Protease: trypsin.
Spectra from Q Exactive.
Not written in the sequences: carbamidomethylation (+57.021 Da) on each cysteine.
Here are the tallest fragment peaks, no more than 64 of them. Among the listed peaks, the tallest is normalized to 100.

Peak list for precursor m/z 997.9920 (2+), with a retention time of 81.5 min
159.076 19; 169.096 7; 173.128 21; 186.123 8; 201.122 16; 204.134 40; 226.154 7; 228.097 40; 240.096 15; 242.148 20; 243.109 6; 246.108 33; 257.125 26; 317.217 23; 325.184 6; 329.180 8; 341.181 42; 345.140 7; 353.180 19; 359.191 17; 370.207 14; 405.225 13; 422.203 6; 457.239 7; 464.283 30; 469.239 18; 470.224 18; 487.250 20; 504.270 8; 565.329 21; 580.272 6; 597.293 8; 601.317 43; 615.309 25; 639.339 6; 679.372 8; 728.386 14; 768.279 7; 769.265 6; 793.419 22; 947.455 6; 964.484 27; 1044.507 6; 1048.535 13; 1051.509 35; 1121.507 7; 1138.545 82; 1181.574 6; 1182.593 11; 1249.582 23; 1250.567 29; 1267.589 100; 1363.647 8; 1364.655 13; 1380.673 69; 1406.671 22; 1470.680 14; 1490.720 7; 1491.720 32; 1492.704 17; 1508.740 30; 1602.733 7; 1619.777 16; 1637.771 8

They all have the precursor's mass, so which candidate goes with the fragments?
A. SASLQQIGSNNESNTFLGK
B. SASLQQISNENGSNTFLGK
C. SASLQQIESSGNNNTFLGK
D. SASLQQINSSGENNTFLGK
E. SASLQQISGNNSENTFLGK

SASLQQIESSGNNNTFLGK, listed as C. b and y ions matched: 14 for A, 15 for B, 18 for C, 15 for D and 14 for E.

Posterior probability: 99%
Fragment matches: 1267.59 = y(12), 1138.55 = y(11), 1380.67 = y(13), 341.18 = b(4)-H2O, 228.10 = b(3)-H2O, 204.13 = y(2), 1051.51 = y(10), 246.11 = b(3), 1491.72 = y(14)-NH3, 464.28 = y(4), 1508.74 = y(14), 1250.57 = y(12)-NH3, 964.48 = y(9), 257.13 = internal QQ, 615.31 = b(6), 317.22 = y(3), 1249.58 = y(12)-H2O, 793.42 = y(7), 173.13 = internal SL-CO, 565.33 = y(5), 242.15 = internal LQ, 487.25 = b(5), 159.08 = b(2), 470.22 = b(5)-NH3, 469.24 = b(5)-H2O, 359.19 = b(4), 1619.78 = y(15)-NH3, 201.12 = internal SL, 370.21 = internal LQQ, 728.39 = b(7), 1364.66 = y(13)-NH3 M+1, 186.12 = y(2)-H2O, 329.18 = internal SLQ, 1363.65 = y(13)-NH3, 597.29 = b(6)-H2O, 679.37 = y(6), 1490.72 = y(14)-H2O, 457.24 = internal SLQQ, 1121.51 = y(11)-NH3, 947.46 = y(9)-NH3